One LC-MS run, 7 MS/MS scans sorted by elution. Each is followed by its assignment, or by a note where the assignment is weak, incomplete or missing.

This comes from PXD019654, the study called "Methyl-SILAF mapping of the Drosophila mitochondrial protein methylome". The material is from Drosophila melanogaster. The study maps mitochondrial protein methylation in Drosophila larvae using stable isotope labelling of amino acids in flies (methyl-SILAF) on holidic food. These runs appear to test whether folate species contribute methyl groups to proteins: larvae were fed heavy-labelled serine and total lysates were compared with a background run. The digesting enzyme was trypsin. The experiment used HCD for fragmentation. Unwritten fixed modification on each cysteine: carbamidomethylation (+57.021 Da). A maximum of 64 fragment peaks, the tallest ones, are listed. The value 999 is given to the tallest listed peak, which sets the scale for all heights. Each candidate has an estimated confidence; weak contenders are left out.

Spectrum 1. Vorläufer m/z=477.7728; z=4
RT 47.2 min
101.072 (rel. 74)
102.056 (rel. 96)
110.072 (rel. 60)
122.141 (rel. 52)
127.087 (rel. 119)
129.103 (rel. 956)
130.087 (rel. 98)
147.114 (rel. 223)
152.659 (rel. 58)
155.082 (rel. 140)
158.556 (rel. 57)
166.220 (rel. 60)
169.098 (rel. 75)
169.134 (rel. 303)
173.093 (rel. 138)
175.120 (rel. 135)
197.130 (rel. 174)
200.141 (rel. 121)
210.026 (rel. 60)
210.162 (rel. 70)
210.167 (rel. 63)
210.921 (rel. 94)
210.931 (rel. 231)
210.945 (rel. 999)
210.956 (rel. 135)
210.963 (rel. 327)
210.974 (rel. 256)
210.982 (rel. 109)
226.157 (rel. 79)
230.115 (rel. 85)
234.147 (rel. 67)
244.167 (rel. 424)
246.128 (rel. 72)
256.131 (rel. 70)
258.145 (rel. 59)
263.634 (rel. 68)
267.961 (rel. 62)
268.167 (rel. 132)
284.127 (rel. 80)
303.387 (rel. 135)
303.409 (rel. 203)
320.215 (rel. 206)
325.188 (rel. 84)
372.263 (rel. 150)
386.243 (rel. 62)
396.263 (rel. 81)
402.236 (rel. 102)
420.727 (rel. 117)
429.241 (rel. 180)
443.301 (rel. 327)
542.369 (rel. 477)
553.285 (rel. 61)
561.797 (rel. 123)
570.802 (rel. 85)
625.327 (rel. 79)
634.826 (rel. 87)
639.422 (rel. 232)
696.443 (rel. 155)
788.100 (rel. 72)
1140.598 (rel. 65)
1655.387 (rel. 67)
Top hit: KEKPVQEEATAGPVAKPK at M+1 (prob. 0.99)
Mods: none | Matched intensity: 45%
Assigned peaks:
101.072 (rel. 74) = Q immonium
102.056 (rel. 96) = E immonium
110.072 (rel. 60) = ?
122.141 (rel. 52) = ?
127.087 (rel. 119) = ?
129.103 (rel. 956) = y1-H2O
130.087 (rel. 98) = y1-NH3
147.114 (rel. 223) = y1
152.659 (rel. 58) = ?
155.082 (rel. 140) = ?
158.556 (rel. 57) = ?
166.220 (rel. 60) = ?
169.098 (rel. 75) = ?
169.134 (rel. 303) = ?
173.093 (rel. 138) = ?
175.120 (rel. 135) = ?
197.130 (rel. 174) = ?
200.141 (rel. 121) = ?
210.026 (rel. 60) = ?
210.162 (rel. 70) = ?
210.167 (rel. 63) = ?
210.921 (rel. 94) = ?
210.931 (rel. 231) = ?
210.945 (rel. 999) = ?
210.956 (rel. 135) = ?
210.963 (rel. 327) = ?
210.974 (rel. 256) = ?
210.982 (rel. 109) = ?
226.157 (rel. 79) = y2-H2O
230.115 (rel. 85) = internal TAG
234.147 (rel. 67) = ?
244.167 (rel. 424) = y2
246.128 (rel. 72) = ?
256.131 (rel. 70) = ?
258.145 (rel. 59) = b2
263.634 (rel. 68) = ?
267.961 (rel. 62) = ?
268.167 (rel. 132) = internal PVA
284.127 (rel. 80) = ?
303.387 (rel. 135) = ?
303.409 (rel. 203) = ?
320.215 (rel. 206) = y6²⁺
325.188 (rel. 84) = internal PVQ
372.263 (rel. 150) = y3
386.243 (rel. 62) = b3
396.263 (rel. 81) = internal PVAK
402.236 (rel. 102) = ?
420.727 (rel. 117) = ?
429.241 (rel. 180) = ?
443.301 (rel. 327) = y4
542.369 (rel. 477) = y5
553.285 (rel. 61) = ?
561.797 (rel. 123) = b10-H2O²⁺
570.802 (rel. 85) = b10²⁺
625.327 (rel. 79) = ?
634.826 (rel. 87) = b12²⁺
639.422 (rel. 232) = y6
696.443 (rel. 155) = y7
788.100 (rel. 72) = ?
1140.598 (rel. 65) = b10
1655.387 (rel. 67) = ?

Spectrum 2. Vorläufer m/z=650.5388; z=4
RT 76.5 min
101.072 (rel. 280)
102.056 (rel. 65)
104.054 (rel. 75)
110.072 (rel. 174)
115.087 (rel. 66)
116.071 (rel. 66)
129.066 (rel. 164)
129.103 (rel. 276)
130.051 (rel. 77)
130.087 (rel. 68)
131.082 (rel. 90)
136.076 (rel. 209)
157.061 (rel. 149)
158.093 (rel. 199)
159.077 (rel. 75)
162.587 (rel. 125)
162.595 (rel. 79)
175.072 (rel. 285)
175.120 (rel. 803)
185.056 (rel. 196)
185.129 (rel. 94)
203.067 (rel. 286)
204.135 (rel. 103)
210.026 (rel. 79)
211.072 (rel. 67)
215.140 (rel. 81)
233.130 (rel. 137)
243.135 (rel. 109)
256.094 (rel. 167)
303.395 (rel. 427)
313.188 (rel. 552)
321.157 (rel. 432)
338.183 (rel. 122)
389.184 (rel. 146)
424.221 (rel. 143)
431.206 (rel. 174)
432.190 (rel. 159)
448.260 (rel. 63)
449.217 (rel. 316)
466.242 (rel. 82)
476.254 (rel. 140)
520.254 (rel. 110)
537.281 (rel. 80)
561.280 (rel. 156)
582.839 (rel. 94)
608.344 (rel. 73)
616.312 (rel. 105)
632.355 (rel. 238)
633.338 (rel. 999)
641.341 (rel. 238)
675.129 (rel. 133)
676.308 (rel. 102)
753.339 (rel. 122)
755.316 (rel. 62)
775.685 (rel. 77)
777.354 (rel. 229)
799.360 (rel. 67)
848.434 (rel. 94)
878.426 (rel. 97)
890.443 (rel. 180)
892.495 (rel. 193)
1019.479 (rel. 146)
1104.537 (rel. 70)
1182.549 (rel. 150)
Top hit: N[Deamidated]SAGMDEHGKPYQYEITDHGYGK at M+1 (prob. 0.90)
Mods: deamidation on N1 | Matched intensity: 33%
Assigned peaks:
101.072 (rel. 280) = Q immonium
102.056 (rel. 65) = E immonium
104.054 (rel. 75) = M immonium
110.072 (rel. 174) = H immonium
115.087 (rel. 66) = ?
116.071 (rel. 66) = ?
129.066 (rel. 164) = ?
129.103 (rel. 276) = y1-H2O
130.051 (rel. 77) = ?
130.087 (rel. 68) = y1-NH3
131.082 (rel. 90) = ?
136.076 (rel. 209) = Y immonium
157.061 (rel. 149) = ?
158.093 (rel. 199) = ?
159.077 (rel. 75) = ?
162.587 (rel. 125) = ?
162.595 (rel. 79) = ?
175.072 (rel. 285) = a2
175.120 (rel. 803) = ?
185.056 (rel. 196) = b2-H2O
185.129 (rel. 94) = ?
203.067 (rel. 286) = b2
204.135 (rel. 103) = y2
210.026 (rel. 79) = ?
211.072 (rel. 67) = ?
215.140 (rel. 81) = ?
233.130 (rel. 137) = ?
243.135 (rel. 109) = ?
256.094 (rel. 167) = b3-H2O
303.395 (rel. 427) = ?
313.188 (rel. 552) = ?
321.157 (rel. 432) = ?
338.183 (rel. 122) = ?
389.184 (rel. 146) = y7²⁺
424.221 (rel. 143) = y4
431.206 (rel. 174) = ?
432.190 (rel. 159) = ?
448.260 (rel. 63) = ?
449.217 (rel. 316) = ?
466.242 (rel. 82) = ?
476.254 (rel. 140) = ?
520.254 (rel. 110) = ?
537.281 (rel. 80) = ?
561.280 (rel. 156) = y5
582.839 (rel. 94) = ?
608.344 (rel. 73) = ?
616.312 (rel. 105) = ?
632.355 (rel. 238) = ?
633.338 (rel. 999) = ?
641.341 (rel. 238) = ?
675.129 (rel. 133) = ?
676.308 (rel. 102) = y6
753.339 (rel. 122) = ?
755.316 (rel. 62) = ?
775.685 (rel. 77) = y20³⁺
777.354 (rel. 229) = y7
799.360 (rel. 67) = y21³⁺
848.434 (rel. 94) = ?
878.426 (rel. 97) = y15²⁺
890.443 (rel. 180) = y8
892.495 (rel. 193) = ?
1019.479 (rel. 146) = y9
1104.537 (rel. 70) = ?
1182.549 (rel. 150) = y10

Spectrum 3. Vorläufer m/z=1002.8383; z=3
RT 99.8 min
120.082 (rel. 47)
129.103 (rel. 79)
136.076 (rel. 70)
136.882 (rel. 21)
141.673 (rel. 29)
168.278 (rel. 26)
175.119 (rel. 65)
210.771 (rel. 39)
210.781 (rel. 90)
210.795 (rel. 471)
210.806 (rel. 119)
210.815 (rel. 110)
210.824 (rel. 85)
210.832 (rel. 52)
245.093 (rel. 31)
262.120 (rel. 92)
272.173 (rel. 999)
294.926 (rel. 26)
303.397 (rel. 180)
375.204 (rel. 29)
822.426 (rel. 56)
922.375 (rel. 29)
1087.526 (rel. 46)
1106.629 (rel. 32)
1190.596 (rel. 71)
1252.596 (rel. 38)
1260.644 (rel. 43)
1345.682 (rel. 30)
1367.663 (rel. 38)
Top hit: FNIKNEQTEGRPLYLDAQATTPMDPR at M+1 (prob. 0.55)
Assigned peaks:
120.082 (rel. 47) = F immonium
129.103 (rel. 79) = ?
136.076 (rel. 70) = Y immonium
136.882 (rel. 21) = ?
141.673 (rel. 29) = ?
168.278 (rel. 26) = ?
175.119 (rel. 65) = y1
210.771 (rel. 39) = ?
210.781 (rel. 90) = ?
210.795 (rel. 471) = ?
210.806 (rel. 119) = ?
210.815 (rel. 110) = ?
210.824 (rel. 85) = ?
210.832 (rel. 52) = ?
245.093 (rel. 31) = b2-NH3
262.120 (rel. 92) = b2
272.173 (rel. 999) = y2
294.926 (rel. 26) = ?
303.397 (rel. 180) = ?
375.204 (rel. 29) = b3
822.426 (rel. 56) = ?
922.375 (rel. 29) = ?
1087.526 (rel. 46) = y10
1106.629 (rel. 32) = ?
1190.596 (rel. 71) = ?
1252.596 (rel. 38) = ?
1260.644 (rel. 43) = ?
1345.682 (rel. 30) = ?
1367.663 (rel. 38) = b24²⁺

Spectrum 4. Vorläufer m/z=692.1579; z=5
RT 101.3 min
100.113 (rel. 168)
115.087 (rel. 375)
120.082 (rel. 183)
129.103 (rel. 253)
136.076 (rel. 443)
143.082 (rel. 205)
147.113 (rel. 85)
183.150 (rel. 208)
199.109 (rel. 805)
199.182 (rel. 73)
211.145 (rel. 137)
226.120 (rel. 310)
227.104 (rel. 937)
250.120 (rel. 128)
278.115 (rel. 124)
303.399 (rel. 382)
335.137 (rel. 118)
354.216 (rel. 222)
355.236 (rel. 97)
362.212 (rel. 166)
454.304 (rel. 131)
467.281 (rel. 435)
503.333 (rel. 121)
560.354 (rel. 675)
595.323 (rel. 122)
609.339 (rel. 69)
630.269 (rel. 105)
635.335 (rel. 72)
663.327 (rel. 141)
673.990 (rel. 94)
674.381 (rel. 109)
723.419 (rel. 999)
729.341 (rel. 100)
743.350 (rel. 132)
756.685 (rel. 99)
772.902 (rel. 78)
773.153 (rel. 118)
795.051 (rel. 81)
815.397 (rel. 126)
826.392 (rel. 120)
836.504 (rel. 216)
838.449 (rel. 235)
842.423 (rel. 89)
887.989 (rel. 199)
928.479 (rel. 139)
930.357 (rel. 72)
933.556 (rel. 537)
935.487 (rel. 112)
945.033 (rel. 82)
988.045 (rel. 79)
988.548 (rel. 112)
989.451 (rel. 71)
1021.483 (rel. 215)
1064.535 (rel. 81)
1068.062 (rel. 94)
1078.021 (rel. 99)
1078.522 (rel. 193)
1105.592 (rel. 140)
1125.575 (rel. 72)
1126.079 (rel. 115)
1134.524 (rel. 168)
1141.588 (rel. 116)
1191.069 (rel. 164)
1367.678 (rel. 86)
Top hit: AAPEPQKPASSAADCSLVCRPSELPIYGSLRK at M+1 (prob. 0.90)
Mods: only the fixed ones | Matched intensity: 45%
Assigned peaks:
100.113 (rel. 168) = ?
115.087 (rel. 375) = a2
120.082 (rel. 183) = ?
129.103 (rel. 253) = y1-H2O
136.076 (rel. 443) = Y immonium
143.082 (rel. 205) = b2
147.113 (rel. 85) = y1
183.150 (rel. 208) = ?
199.109 (rel. 805) = ?
199.182 (rel. 73) = ?
211.145 (rel. 137) = ?
226.120 (rel. 310) = ?
227.104 (rel. 937) = ?
250.120 (rel. 128) = ?
278.115 (rel. 124) = ?
303.399 (rel. 382) = ?
335.137 (rel. 118) = ?
354.216 (rel. 222) = internal PQK
355.236 (rel. 97) = ?
362.212 (rel. 166) = y6²⁺
454.304 (rel. 131) = ?
467.281 (rel. 435) = y8²⁺
503.333 (rel. 121) = y4
560.354 (rel. 675) = y5
595.323 (rel. 122) = ?
609.339 (rel. 69) = internal PQKPAS
630.269 (rel. 105) = ?
635.335 (rel. 72) = ?
663.327 (rel. 141) = ?
673.990 (rel. 94) = ?
674.381 (rel. 109) = ?
723.419 (rel. 999) = y6
729.341 (rel. 100) = ?
743.350 (rel. 132) = ?
756.685 (rel. 99) = ?
772.902 (rel. 78) = ?
773.153 (rel. 118) = ?
795.051 (rel. 81) = ?
815.397 (rel. 126) = ?
826.392 (rel. 120) = ?
836.504 (rel. 216) = y7
838.449 (rel. 235) = y14²⁺
842.423 (rel. 89) = ?
887.989 (rel. 199) = y15²⁺
928.479 (rel. 139) = ?
930.357 (rel. 72) = ?
933.556 (rel. 537) = y8
935.487 (rel. 112) = ?
945.033 (rel. 82) = ?
988.045 (rel. 79) = y17²⁺
988.548 (rel. 112) = y17²⁺ 13C
989.451 (rel. 71) = ?
1021.483 (rel. 215) = ?
1064.535 (rel. 81) = b11
1068.062 (rel. 94) = y18²⁺
1078.021 (rel. 99) = ?
1078.522 (rel. 193) = ?
1105.592 (rel. 140) = ?
1125.575 (rel. 72) = y19²⁺
1126.079 (rel. 115) = y19²⁺ 13C
1134.524 (rel. 168) = ?
1141.588 (rel. 116) = ?
1191.069 (rel. 164) = ?
1367.678 (rel. 86) = ?

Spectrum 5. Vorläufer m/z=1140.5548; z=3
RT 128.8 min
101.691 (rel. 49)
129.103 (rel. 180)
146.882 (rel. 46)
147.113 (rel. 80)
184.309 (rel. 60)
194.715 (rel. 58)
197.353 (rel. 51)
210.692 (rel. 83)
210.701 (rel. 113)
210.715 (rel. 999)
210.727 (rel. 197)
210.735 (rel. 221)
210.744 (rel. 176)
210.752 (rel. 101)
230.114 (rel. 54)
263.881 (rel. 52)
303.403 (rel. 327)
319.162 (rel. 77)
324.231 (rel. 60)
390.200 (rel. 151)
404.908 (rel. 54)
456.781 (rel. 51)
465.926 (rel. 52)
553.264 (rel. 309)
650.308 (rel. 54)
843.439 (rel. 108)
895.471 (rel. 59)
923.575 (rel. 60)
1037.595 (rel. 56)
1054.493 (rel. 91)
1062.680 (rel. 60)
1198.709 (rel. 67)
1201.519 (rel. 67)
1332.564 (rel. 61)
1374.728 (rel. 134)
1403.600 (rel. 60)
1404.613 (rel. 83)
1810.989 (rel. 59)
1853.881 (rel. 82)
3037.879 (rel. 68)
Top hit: TQKPIIAAVN[Deamidated]GYALGGGCELAMM[Oxidation]CDIIYAGDK at M+2 (prob. 0.85)
Mods: deamidation on N10 and oxidation on M23 | Matched intensity: 28%
Assigned peaks:
101.691 (rel. 49) = ?
129.103 (rel. 180) = y1-H2O
146.882 (rel. 46) = ?
147.113 (rel. 80) = y1
184.309 (rel. 60) = ?
194.715 (rel. 58) = ?
197.353 (rel. 51) = ?
210.692 (rel. 83) = ?
210.701 (rel. 113) = ?
210.715 (rel. 999) = ?
210.727 (rel. 197) = ?
210.735 (rel. 221) = ?
210.744 (rel. 176) = ?
210.752 (rel. 101) = ?
230.114 (rel. 54) = b2
263.881 (rel. 52) = ?
303.403 (rel. 327) = ?
319.162 (rel. 77) = y3
324.231 (rel. 60) = internal PII
390.200 (rel. 151) = y4
404.908 (rel. 54) = ?
456.781 (rel. 51) = ?
465.926 (rel. 52) = ?
553.264 (rel. 309) = y5
650.308 (rel. 54) = ?
843.439 (rel. 108) = ?
895.471 (rel. 59) = ?
923.575 (rel. 60) = ?
1037.595 (rel. 56) = b10
1054.493 (rel. 91) = y9
1062.680 (rel. 60) = ?
1198.709 (rel. 67) = ?
1201.519 (rel. 67) = y10
1332.564 (rel. 61) = y11
1374.728 (rel. 134) = ?
1403.600 (rel. 60) = y12
1404.613 (rel. 83) = y12 13C
1810.989 (rel. 59) = ?
1853.881 (rel. 82) = ?
3037.879 (rel. 68) = ?

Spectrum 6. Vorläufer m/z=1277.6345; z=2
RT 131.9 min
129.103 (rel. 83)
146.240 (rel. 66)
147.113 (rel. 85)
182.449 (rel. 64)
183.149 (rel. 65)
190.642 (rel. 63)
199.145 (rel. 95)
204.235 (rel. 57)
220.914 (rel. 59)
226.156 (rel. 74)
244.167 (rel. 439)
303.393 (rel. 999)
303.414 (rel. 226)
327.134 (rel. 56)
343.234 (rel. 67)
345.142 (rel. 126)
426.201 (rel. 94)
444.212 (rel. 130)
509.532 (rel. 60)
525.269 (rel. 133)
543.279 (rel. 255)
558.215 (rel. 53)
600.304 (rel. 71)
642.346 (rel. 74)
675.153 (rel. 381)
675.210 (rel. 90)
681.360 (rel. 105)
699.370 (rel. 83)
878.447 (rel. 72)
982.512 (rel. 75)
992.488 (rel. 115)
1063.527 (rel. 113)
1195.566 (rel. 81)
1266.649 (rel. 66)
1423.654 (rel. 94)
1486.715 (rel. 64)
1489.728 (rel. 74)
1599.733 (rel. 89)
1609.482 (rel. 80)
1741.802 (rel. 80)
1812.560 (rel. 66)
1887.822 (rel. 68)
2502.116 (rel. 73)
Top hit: VVAGTDVGIAANYQMANMEQFVPK at M+1 (prob. 0.99)
Mods: none | Matched intensity: 39%
Assigned peaks:
129.103 (rel. 83) = y1-H2O
146.240 (rel. 66) = ?
147.113 (rel. 85) = y1
182.449 (rel. 64) = ?
183.149 (rel. 65) = ?
190.642 (rel. 63) = ?
199.145 (rel. 95) = b2
204.235 (rel. 57) = ?
220.914 (rel. 59) = ?
226.156 (rel. 74) = y2-H2O
244.167 (rel. 439) = y2
303.393 (rel. 999) = ?
303.414 (rel. 226) = ?
327.134 (rel. 56) = ?
343.234 (rel. 67) = y3
345.142 (rel. 126) = internal AGTD
426.201 (rel. 94) = ?
444.212 (rel. 130) = ?
509.532 (rel. 60) = ?
525.269 (rel. 133) = b6-H2O
543.279 (rel. 255) = b6
558.215 (rel. 53) = ?
600.304 (rel. 71) = ?
642.346 (rel. 74) = b7
675.153 (rel. 381) = ?
675.210 (rel. 90) = ?
681.360 (rel. 105) = b8-H2O
699.370 (rel. 83) = b8
878.447 (rel. 72) = y7
982.512 (rel. 75) = ?
992.488 (rel. 115) = y8
1063.527 (rel. 113) = y9
1195.566 (rel. 81) = ?
1266.649 (rel. 66) = ?
1423.654 (rel. 94) = ?
1486.715 (rel. 64) = ?
1489.728 (rel. 74) = ?
1599.733 (rel. 89) = y13
1609.482 (rel. 80) = ?
1741.802 (rel. 80) = y15
1812.560 (rel. 66) = ?
1887.822 (rel. 68) = ?
2502.116 (rel. 73) = ?

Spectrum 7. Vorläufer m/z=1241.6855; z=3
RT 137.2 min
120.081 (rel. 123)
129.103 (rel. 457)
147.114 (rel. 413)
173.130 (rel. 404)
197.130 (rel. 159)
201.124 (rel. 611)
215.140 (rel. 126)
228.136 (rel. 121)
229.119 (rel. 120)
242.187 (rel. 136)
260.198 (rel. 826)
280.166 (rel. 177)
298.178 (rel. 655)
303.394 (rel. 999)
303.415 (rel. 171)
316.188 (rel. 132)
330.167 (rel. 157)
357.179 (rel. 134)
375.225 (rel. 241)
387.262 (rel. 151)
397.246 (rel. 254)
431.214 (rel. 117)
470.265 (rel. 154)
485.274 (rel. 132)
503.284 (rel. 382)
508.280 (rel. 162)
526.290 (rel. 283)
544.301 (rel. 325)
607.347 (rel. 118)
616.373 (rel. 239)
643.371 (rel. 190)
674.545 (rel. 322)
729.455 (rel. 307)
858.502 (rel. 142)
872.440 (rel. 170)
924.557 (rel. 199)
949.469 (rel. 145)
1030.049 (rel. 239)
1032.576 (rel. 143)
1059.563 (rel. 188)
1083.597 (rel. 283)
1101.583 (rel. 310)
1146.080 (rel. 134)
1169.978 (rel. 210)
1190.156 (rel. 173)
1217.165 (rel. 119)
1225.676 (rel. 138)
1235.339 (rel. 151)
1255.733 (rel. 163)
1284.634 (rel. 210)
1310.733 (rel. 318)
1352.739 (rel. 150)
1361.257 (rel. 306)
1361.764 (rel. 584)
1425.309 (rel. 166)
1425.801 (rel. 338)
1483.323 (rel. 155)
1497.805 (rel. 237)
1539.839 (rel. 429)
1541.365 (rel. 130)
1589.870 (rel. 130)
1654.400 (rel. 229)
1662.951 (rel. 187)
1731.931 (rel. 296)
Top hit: LTTVEVNDKTGIATLTMNRPPVNGLNLELLQDLK at M+2 (prob. 0.98)
Mods: none | Matched intensity: 70%
Assigned peaks:
120.081 (rel. 123) = ?
129.103 (rel. 457) = y1-H2O
147.114 (rel. 413) = y1
173.130 (rel. 404) = internal TV-CO
197.130 (rel. 159) = b2-H2O
201.124 (rel. 611) = internal TV
215.140 (rel. 126) = b2
228.136 (rel. 121) = internal LN
229.119 (rel. 120) = internal VE
242.187 (rel. 136) = y2-H2O
260.198 (rel. 826) = y2
280.166 (rel. 177) = ?
298.178 (rel. 655) = b3-H2O
303.394 (rel. 999) = ?
303.415 (rel. 171) = ?
316.188 (rel. 132) = b3
330.167 (rel. 157) = internal TVE
357.179 (rel. 134) = internal NLE
375.225 (rel. 241) = y3
387.262 (rel. 151) = ?
397.246 (rel. 254) = b4-H2O
431.214 (rel. 117) = internal TTVE
470.265 (rel. 154) = internal LNLE
485.274 (rel. 132) = y4-H2O
503.284 (rel. 382) = y4
508.280 (rel. 162) = ?
526.290 (rel. 283) = b5-H2O
544.301 (rel. 325) = b5
607.347 (rel. 118) = ?
616.373 (rel. 239) = y5
643.371 (rel. 190) = b6
674.545 (rel. 322) = ?
729.455 (rel. 307) = y6
858.502 (rel. 142) = y7
872.440 (rel. 170) = b8
924.557 (rel. 199) = ?
949.469 (rel. 145) = ?
1030.049 (rel. 239) = b19²⁺
1032.576 (rel. 143) = y18²⁺
1059.563 (rel. 188) = ?
1083.597 (rel. 283) = ?
1101.583 (rel. 310) = b10
1146.080 (rel. 134) = ?
1169.978 (rel. 210) = ?
1190.156 (rel. 173) = y21²⁺
1217.165 (rel. 119) = y22-NH3²⁺
1225.676 (rel. 138) = y22²⁺
1235.339 (rel. 151) = precursor-NH3³⁺
1255.733 (rel. 163) = y11
1284.634 (rel. 210) = ?
1310.733 (rel. 318) = y24²⁺
1352.739 (rel. 150) = y12-NH3
1361.257 (rel. 306) = y25²⁺
1361.764 (rel. 584) = y25²⁺ 13C
1425.309 (rel. 166) = y26²⁺
1425.801 (rel. 338) = y26²⁺ 13C
1483.323 (rel. 155) = ?
1497.805 (rel. 237) = ?
1539.839 (rel. 429) = y28²⁺
1541.365 (rel. 130) = ?
1589.870 (rel. 130) = ?
1654.400 (rel. 229) = ?
1662.951 (rel. 187) = y15
1731.931 (rel. 296) = ?